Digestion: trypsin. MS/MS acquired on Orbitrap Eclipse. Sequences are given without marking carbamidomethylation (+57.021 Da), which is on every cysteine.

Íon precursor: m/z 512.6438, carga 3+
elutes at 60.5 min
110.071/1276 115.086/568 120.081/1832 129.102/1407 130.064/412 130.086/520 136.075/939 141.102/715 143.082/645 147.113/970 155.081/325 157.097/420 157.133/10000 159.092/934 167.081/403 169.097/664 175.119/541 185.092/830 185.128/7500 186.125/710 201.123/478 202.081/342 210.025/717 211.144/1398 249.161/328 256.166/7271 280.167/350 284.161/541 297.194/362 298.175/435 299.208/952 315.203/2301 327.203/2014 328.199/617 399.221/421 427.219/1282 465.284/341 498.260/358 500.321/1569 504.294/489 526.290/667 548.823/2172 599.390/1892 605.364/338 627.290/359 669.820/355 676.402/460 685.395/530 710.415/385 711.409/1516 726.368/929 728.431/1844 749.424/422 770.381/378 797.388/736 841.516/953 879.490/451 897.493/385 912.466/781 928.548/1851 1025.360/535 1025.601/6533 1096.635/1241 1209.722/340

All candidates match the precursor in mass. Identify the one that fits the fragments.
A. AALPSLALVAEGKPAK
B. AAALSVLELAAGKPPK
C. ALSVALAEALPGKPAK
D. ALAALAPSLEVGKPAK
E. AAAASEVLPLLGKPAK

D.

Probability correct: 0.99
Fragment assignments:
  115.086 internal AA-CO
  129.102 y1-H2O
  130.086 y1-NH3
  141.102 internal AP-CO
  143.082 internal AA
  147.113 y1
  157.097 internal VG
  157.133 a2
  167.081 internal PS-H2O
  169.097 internal AP
  185.092 internal PS
  185.128 b2
  186.125 internal GK
  201.123 y2-NH3
  256.166 b3
  297.194 y3-H2O
  298.175 y3-NH3
  299.208 a4
  315.203 y3
  327.203 b4
  427.219 internal PSLE
  500.321 y5
  504.294 y10-H2O 2+
  526.290 internal PSLEV
  548.823 y11 2+
  599.390 y6
  605.364 y12 2+
  676.402 y14 2+
  710.415 y7-H2O
  711.409 y7-NH3
  728.431 y7
  841.516 y8
  928.548 y9
  1025.601 y10
  1096.635 y11
  1209.722 y12